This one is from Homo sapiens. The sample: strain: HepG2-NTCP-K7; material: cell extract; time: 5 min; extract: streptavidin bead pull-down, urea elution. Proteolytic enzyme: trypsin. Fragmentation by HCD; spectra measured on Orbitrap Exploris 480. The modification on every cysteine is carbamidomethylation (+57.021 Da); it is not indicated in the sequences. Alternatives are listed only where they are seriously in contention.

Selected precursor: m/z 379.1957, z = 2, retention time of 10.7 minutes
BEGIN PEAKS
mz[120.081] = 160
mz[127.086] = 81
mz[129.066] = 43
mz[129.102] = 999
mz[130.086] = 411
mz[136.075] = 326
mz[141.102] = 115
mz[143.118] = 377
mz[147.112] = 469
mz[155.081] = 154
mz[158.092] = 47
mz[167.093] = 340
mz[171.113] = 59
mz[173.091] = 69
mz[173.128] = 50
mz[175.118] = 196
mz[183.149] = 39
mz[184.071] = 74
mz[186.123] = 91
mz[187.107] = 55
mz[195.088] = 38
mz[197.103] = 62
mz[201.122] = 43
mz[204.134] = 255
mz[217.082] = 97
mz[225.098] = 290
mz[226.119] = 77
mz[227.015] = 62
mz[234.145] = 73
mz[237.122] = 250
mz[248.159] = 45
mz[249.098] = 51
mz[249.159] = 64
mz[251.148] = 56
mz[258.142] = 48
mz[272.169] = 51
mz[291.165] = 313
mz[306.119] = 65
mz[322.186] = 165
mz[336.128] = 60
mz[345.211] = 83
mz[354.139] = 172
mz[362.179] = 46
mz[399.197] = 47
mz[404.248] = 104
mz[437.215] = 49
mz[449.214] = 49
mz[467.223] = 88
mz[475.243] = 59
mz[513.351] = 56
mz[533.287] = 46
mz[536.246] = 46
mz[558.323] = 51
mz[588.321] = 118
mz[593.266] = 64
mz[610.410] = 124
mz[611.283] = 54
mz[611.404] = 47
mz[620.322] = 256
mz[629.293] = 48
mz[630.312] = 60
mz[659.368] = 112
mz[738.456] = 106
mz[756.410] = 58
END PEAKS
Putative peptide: HSEISGK
Certainty: confident, 99%
PTMs: none
Backbone bonds with an ion: 6 of 6
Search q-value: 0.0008
Taxon: Homo sapiens
Specificity: one end was not made by the enzyme
Order not shown by the fragments: none
Peak identities:
147.11: y(1)+ +K
204.13: y(2)+ +G
291.17: y(3)+ +S
404.25: y(4)+ +I
533.29: y(5)+ +E
620.32: y(6)+ +S
225.10: b(2)+ +HS
354.14: b(3)+ +E
467.22: b(4)+ +I
611.28: b(6)+ +SG
129.10: y(1)-H2O+
130.09: y(1)-NH3+
186.12: y(2)-H2O+
187.11: y(2)-NH3+
258.14: y(5)-H2O++
336.13: b(3)-H2O+
449.21: b(4)-H2O+
536.25: b(5)-H2O+
593.27: b(6)-H2O+
197.10: a(2)+